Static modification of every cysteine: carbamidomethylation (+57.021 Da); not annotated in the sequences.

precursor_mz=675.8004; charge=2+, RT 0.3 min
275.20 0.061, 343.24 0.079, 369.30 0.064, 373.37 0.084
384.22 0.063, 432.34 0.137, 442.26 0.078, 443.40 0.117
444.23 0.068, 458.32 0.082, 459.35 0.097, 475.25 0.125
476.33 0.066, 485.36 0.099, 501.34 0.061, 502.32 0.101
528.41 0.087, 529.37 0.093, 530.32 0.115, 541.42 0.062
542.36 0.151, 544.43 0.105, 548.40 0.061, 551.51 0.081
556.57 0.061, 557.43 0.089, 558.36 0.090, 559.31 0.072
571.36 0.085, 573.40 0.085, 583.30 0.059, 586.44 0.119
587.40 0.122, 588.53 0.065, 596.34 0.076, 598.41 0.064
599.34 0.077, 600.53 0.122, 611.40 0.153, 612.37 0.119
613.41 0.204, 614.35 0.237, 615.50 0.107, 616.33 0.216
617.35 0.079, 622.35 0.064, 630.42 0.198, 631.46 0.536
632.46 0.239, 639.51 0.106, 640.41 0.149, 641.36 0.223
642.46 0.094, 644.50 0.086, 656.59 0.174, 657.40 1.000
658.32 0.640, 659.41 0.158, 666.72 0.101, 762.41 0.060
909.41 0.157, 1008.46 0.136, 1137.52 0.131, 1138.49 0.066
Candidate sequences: {"NVEVM[Oxidation]NTDAEGR": "90%"}
Monoisotopic mass: 1349.5881 Da | Precursor mass error: -1.4 ppm | Bond coverage: 5 of 11 | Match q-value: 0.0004 | Measured neutral mass: 1349.586 Da | Residues the ladder does not order: N1-V2, N6-D8, A9-R12
Annotation:
m/z 432.34: y4
m/z 442.26: b4
m/z 530.32: y5-NH3
m/z 571.36: b5-H2O
m/z 666.72: prec-H2O^2
m/z 762.41: y7
m/z 909.41: y8
m/z 1008.46: y9
m/z 1137.52: y10
m/z 1138.49: y10+i

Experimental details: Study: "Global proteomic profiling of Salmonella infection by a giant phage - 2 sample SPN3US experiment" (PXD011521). Digestion protease: trypsin. What were the spectra measured on? LTQ Orbitrap Velos. Fragments were measured at unit resolution, so match them within 0.5 m/z.